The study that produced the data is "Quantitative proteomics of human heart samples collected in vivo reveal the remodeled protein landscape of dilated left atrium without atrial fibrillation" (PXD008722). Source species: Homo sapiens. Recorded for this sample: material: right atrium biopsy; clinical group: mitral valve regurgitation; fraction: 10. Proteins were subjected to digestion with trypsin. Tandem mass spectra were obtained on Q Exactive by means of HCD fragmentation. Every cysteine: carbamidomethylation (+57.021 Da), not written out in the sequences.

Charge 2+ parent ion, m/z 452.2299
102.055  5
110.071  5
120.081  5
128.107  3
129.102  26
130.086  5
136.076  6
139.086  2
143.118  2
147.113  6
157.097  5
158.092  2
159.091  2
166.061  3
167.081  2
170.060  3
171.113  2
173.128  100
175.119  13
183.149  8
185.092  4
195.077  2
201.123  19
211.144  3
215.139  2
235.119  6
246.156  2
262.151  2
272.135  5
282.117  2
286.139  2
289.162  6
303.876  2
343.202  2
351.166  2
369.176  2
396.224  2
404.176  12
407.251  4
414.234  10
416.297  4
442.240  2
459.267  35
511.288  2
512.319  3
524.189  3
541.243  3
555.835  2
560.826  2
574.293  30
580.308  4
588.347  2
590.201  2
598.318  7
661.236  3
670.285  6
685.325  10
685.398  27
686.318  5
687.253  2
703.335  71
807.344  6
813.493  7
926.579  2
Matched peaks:
mz,ion
175.119,y1+
289.162,y2+
459.267,y4+
574.293,y5+
703.335,y6+
201.123,b2+
158.092,y1-NH3+
272.135,y2-NH3+
442.240,y4-NH3+
685.325,y6-H2O+
173.128,a2+
143.118,GL-CO internal
171.113,GL internal
286.139,DGL internal
102.055,immonium E
Ranking: {"SLEDGLNR": "very high, 99%"}
Mods: none | Chemical formula: C36H62N12O15 | Theoretical neutral mass: 902.4458 Da | Error: -0.6 ppm | Cleavages seen: 5 of 7 | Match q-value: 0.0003 | Stretches of unproven order: S1-L2, G5-L6